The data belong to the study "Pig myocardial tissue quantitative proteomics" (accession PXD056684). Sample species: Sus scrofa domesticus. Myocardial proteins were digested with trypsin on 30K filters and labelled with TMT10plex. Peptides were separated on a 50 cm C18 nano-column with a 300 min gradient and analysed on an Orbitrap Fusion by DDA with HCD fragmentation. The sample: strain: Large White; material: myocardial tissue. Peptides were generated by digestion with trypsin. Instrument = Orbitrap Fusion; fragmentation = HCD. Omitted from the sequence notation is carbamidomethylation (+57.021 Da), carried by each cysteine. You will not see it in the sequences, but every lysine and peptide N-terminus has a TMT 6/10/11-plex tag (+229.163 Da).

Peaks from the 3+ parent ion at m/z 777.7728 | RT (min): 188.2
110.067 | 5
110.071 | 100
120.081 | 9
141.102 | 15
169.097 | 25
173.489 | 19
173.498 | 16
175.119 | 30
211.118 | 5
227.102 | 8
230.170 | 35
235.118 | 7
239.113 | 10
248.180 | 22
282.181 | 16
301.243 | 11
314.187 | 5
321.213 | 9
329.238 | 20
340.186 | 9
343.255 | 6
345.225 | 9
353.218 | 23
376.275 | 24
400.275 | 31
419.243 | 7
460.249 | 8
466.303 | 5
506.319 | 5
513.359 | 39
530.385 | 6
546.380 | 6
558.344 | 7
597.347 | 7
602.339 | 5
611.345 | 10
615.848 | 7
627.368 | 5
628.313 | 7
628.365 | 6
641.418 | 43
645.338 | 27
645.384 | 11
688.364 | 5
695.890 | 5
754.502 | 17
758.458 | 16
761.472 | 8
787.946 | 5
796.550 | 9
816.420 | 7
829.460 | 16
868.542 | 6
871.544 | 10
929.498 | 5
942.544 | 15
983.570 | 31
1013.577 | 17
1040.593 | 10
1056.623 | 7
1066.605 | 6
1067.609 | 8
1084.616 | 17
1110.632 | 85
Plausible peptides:
1. VAIQLNDTHPALAIPELMR, 99%
Modified residues: only the fixed ones; Molecular formula: C101[13C]4H176N27[15N]O29S; Calculated mass: 2330.2983 Da; Precursor error: -0.8 ppm; Explained intensity: 73%; Precursor neutral mass: 2330.297 Da; Order not fixed by the main ion series: A13-I14, P15-E16, L17-M18
Ions assigned: 110.07 = imm H; 1110.63 = y10; 641.42 = b4; 513.36 = b3; 230.17 = cleaved tag; 400.28 = b2; 983.57 = b7; 175.12 = y1; 645.34 = y5; 169.10 = int(PA); 353.22 = int(PALA); 329.24 = b1; 1013.58 = y9; 1084.62 = b8; 754.50 = b5; 829.46 = y7; 282.18 = int(PAL); 141.10 = int(PA-CO); 942.54 = y8; 301.24 = a1; 239.11 = int(TH); 611.35 = b9++; 340.19 = int(IPE); 227.10 = int(PE); 1067.61 = b8-H2O 13C; 419.24 = y3; 628.31 = y5-NH3; 235.12 = int(HP); 1056.62 = a8; 1066.61 = b8-H2O; 868.54 = b6; 211.12 = int(TH-CO); 466.30 = int(PALAI); 602.34 = b9-H2O++